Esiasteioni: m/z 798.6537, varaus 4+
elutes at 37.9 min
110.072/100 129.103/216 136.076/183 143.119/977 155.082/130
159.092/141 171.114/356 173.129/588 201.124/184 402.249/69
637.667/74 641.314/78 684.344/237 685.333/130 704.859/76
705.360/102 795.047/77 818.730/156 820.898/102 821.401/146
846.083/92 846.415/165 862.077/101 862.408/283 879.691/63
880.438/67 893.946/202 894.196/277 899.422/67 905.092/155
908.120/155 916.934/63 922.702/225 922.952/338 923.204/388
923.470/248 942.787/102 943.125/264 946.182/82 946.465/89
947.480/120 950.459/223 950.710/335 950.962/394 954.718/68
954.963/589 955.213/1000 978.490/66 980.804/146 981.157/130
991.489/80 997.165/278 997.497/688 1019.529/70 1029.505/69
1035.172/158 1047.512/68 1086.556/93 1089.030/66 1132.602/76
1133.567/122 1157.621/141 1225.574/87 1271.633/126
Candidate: ELAKHVMEDLDPDFYQKINAGDFIVAGR (confidence 0.60)
Observed mass: 3190.586 Da
Fragment assignments:
110.072/100(immonium H) 129.103/216(none) 136.076/183(immonium Y) 143.119/977(none) 155.082/130(none)
159.092/141(none) 171.114/356(none) 173.129/588(none) 201.124/184(none) 402.249/69(y4)
637.667/74(y17^3) 641.314/78(b11^2) 684.344/237(none) 685.333/130(none) 704.859/76(none)
705.360/102(none) 795.047/77(y21^3) 818.730/156(none) 820.898/102(b14^2) 821.401/146(b14^2 13C)
846.083/92(none) 846.415/165(none) 862.077/101(none) 862.408/283(none) 879.691/63(none)
880.438/67(none) 893.946/202(none) 894.196/277(none) 899.422/67(none) 905.092/155(none)
908.120/155(none) 916.934/63(none) 922.702/225(none) 922.952/338(none) 923.204/388(none)
923.470/248(none) 942.787/102(none) 943.125/264(none) 946.182/82(none) 946.465/89(none)
947.480/120(y17-17^2) 950.459/223(none) 950.710/335(none) 950.962/394(none) 954.718/68(none)
954.963/589(none) 955.213/1000(none) 978.490/66(none) 980.804/146(none) 981.157/130(none)
991.489/80(none) 997.165/278(none) 997.497/688(none) 1019.529/70(y10) 1029.505/69(none)
1035.172/158(none) 1047.512/68(none) 1086.556/93(none) 1089.030/66(none) 1132.602/76(y11)
1133.567/122(none) 1157.621/141(none) 1225.574/87(none) 1271.633/126(none)

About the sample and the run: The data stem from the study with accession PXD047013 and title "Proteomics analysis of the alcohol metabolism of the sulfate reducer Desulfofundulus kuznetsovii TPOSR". This sample is of Desulfofundulus sp. TPOSR origin. The sample: strain: TPOSR (DSM 110707); genome: GCF_011393055.1; material: cells; treatment: lactate (20 mM) as electron donor; time: mid-exponential phase. Proteins were cut into peptides with trypsin. The measurements used Orbitrap Exploris 480 as the mass spectrometer and HCD for fragmentation.